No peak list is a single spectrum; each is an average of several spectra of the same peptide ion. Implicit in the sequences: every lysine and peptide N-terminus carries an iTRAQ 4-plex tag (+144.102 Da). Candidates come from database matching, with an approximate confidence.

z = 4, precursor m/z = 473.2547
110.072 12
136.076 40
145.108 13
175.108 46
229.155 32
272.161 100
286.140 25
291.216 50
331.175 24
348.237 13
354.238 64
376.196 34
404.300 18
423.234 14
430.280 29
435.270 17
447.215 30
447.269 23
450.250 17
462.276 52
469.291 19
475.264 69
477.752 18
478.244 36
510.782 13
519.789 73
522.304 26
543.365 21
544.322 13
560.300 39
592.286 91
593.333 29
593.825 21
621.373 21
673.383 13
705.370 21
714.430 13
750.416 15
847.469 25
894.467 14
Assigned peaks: 145.108 whole tag; 291.216 y1; 331.175 b2; 348.237 y2; 354.238 y4++; 435.270 y3; 450.250 a3; 462.276 y6++; 475.264 internal DKS; 478.244 b3; 510.782 y7-H2O++; 519.789 y7++; 592.286 b4; 705.370 b5
Leading candidate: DAFNLFDTDKSGK 0.99
PTMs: only the fixed ones
Taxon: Plasmodium falciparum
Order not shown by the fragments: D1-A2, T8-D9

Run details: The sample was obtained from Plasmodium falciparum. Spectra were acquired by HCD fragmentation.